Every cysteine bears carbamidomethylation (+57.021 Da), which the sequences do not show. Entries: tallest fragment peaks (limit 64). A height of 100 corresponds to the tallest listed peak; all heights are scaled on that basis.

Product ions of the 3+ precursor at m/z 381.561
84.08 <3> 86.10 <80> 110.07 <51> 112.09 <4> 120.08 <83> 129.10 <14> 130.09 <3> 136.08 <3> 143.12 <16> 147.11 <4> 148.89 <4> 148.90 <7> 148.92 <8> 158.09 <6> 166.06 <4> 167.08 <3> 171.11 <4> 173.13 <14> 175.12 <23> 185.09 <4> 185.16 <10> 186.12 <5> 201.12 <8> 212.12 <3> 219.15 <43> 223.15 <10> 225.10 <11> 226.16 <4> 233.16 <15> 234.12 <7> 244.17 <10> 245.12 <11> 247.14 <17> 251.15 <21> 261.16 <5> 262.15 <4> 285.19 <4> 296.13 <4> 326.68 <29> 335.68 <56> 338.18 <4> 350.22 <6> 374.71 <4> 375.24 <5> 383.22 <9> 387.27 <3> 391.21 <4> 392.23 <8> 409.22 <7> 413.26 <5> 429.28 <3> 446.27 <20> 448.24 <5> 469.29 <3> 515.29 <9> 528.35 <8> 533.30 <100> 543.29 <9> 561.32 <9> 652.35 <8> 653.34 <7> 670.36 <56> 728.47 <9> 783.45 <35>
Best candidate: IFVLHSAISR (0.99)
Calculated monoisotopic mass: 1141.6608 Da; Matched intensity: 81%; Bonds covered: 9 of 9; Protein's organism: Toxoplasma gondii
Fragment ions: 533.30 -> y5 | 120.08 -> immonium F | 86.10 -> immonium L/I | 670.36 -> y6 | 335.68 -> y6^2 | 110.07 -> immonium H | 219.15 -> int FV-28 | 783.45 -> y7 | 326.68 -> y6-18^2 | 175.12 -> y1 | 251.15 -> int LH | 446.27 -> y4 | 247.14 -> int FV | 233.16 -> a2 | 173.13 -> int IS-28 | 245.12 -> y2-17 | 225.10 -> int HS | 223.15 -> int LH-28 | 383.22 -> y7-18^2 | 515.29 -> y9^2 | 201.12 -> int IS | 652.35 -> y6-18 | 392.23 -> y7^2 | 409.22 -> int LHSA | 653.34 -> y6-17 | 350.22 -> int VLH | 158.09 -> y1-17 | 375.24 -> y3 | 261.16 -> b2 | 296.13 -> int HSA | 338.18 -> int LHS | 262.15 -> y2 | 112.09 -> immonium R-17

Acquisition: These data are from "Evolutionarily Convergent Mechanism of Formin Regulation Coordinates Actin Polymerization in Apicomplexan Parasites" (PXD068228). Organism of origin: Toxoplasma gondii ME49. Proteins were cut into peptides with trypsin. Acquired on Orbitrap Eclipse.